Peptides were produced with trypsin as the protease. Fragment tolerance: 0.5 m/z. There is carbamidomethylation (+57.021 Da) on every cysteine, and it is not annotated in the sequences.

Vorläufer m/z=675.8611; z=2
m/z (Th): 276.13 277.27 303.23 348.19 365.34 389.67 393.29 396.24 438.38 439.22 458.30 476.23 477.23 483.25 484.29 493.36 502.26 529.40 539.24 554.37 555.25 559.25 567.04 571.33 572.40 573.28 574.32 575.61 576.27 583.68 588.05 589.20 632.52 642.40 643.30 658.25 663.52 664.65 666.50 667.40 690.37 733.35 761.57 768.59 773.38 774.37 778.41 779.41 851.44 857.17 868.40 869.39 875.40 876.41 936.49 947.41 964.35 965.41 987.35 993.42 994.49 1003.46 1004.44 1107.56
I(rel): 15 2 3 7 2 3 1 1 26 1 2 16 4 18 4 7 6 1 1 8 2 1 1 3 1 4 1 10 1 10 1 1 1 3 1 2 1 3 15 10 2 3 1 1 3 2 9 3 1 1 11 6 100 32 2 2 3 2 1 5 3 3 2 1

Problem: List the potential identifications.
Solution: LSFKPNGIGFDR - secure, 99%

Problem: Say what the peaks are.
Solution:
778.41	y7
389.67	y7++
875.40	y8
438.38	y8++
1003.46	y9
502.26	y9++
575.61	y10++
348.19	b3
476.23	b4
573.28	b5
458.30	b4-H2O
666.50	p-H2O++
574.32	b5 isotope
779.41	y7 isotope
876.41	y8 isotope
1004.44	y9 isotope

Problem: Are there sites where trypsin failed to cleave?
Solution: Missed cleavages: none.

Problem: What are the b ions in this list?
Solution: b3, b4 and b5.

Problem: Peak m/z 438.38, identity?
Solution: m/z 438.38, ion y8++, the last 8 residues (PNGIGFDR), charge 2+.